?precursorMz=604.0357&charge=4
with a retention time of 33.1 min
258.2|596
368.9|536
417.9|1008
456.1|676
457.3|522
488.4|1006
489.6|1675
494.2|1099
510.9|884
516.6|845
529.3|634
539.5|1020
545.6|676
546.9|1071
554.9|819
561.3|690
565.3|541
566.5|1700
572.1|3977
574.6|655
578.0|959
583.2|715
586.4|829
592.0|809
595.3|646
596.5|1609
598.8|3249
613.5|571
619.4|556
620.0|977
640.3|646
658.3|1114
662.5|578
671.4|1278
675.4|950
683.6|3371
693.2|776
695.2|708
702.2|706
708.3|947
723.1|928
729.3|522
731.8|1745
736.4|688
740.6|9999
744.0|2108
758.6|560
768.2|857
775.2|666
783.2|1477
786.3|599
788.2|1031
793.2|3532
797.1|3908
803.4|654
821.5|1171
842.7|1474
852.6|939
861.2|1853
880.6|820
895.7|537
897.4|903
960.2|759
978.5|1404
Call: SLKSKHSPNEEQNIQSESDQQ
Conf.: 90%
Elemental formula: C97H157N31O41
Precursor error: -0.7 ppm
Explained intensity: 31%
Bonds covered: 7 of 20
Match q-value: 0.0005
Fragment ions: 258.2 [y2-NH3+], 494.2 [b13+++], 554.9 [b10++], 619.4 [b11++], 683.6 [b12++], 693.2 [y6+], 740.6 [b13++], 768.2 [b7+], 797.1 [b14++], 803.4 [y7-H2O+], 821.5 [y7+], 861.2 [b15++]

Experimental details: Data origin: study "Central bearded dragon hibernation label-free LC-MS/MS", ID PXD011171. Organism: Pogona vitticeps. The digestion used trypsin. MS/MS acquired on Orbitrap Fusion Lumos. The fragment scans are low resolution (about ±0.5 m/z).